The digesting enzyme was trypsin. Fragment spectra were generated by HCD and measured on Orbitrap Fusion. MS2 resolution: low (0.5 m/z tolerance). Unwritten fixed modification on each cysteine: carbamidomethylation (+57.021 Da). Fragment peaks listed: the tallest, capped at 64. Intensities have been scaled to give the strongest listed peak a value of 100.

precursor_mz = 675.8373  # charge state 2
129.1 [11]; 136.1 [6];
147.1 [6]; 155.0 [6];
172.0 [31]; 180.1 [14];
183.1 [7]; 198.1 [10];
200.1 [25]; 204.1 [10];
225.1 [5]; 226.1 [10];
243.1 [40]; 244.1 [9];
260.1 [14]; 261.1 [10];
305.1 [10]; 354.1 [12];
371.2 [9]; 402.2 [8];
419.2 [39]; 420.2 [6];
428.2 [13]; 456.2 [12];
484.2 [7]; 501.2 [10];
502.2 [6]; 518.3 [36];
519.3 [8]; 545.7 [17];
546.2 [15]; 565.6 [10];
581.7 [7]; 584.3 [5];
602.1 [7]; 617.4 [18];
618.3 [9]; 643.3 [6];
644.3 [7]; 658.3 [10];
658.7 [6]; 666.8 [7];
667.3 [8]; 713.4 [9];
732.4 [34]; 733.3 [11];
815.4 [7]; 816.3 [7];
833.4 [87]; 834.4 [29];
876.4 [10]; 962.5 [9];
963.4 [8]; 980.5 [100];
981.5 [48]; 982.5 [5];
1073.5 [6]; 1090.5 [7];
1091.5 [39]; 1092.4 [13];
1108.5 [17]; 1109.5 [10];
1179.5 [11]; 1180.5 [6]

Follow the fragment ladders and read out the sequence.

The precursor ion (m/z 675.8373, charge 2+) has a neutral mass of 1349.660 Da.

From a start of water plus a proton (19.018), the y ions read from the C-terminal end:
y1 147.1: +128.1 = K/Q
y2 204.1: +57.0 = G
y3 305.1: +101.0 = T
y4 419.2: +114.1 = N
y5 518.3: +99.1 = V
y6 617.4: +99.1 = V
y7 732.4: +115.0 = D
y8 833.4: +101.0 = T
y9 980.5: +147.1 = F
y10 1108.5: +128.0 = K/Q
y11 1179.5: +71.0 = A
From the last y ion to the whole peptide (MH+): 171.2 = a mass that would fit G + N

The b-ion series, read from the N-terminus, with a start of 1.007 (one proton):
b2 172.0: +171.0 = a mass that would fit G + N
b3 243.1: +71.1 = A
b4 371.2: +128.1 = K/Q

Partial sequence: <gap 171.0>A(K/Q)FTDVVNTG(K/Q).

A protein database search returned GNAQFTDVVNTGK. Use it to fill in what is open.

171.0: GN, 171.064 by calculation
Whole peptide: calculated 1349.658 Da, measured 1349.660.

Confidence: almost certain, 99%
Fragment matches:
- y(9)+, 980.5
- y(8)+, 833.4
- y(9)+ 13C, 981.5
- b(3)+, 243.1
- y(10)-NH3+, 1091.5
- y(4)+, 419.2
- y(5)+, 518.3
- y(7)+, 732.4
- b(2)+, 172.0
- y(8)+ 13C, 834.4
- y(6)+, 617.4
- y(10)-H2O++, 545.7
- y(10)+, 1108.5
- y(10)-NH3+ 13C, 1092.4
- b(4)-NH3+, 354.1
- y(11)+, 1179.5
- y(1)-H2O+, 129.1
- y(7)+ 13C, 733.3
- y(10)+ 13C, 1109.5
- y(2)+, 204.1
- y(3)+, 305.1
- b(3)-NH3+, 226.1
- b(5)-NH3+ or y(5)-NH3+, 501.2
- y(9)-H2O+, 962.5
- b(4)+, 371.2
- y(6)+ 13C, 618.3
- y(4)-NH3+, 402.2
- y(5)+ 13C, 519.3
- precursor-H2O++, 666.8
- y(10)-H2O+, 1090.5
- y(4)+ 13C, 420.2
- y(1)+, 147.1
- b(2)-NH3+, 155.0
- y(11)+ 13C, 1180.5
- b(3)-H2O+, 225.1